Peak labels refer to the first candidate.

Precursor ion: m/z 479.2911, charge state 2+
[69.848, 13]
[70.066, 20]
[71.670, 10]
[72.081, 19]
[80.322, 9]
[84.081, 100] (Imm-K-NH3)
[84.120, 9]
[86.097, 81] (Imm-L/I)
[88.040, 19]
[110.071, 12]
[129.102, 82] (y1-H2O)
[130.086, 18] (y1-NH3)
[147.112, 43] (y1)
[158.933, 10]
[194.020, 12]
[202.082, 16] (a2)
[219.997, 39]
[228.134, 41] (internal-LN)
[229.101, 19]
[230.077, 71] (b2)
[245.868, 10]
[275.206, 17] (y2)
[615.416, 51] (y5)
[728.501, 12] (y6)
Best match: NN[Deamidated]ILNLKK (prob. 0.55); N[Deamidated]NILNLKK (prob. 0.45)
The peaks do not settle the modification site.
Precursor neutral mass: 956.568 Da

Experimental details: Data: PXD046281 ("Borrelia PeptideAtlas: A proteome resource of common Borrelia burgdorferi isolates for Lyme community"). The specimen is from Borreliella burgdorferi. Recorded for this sample: strain: B31-5A4; method: Q Exactive.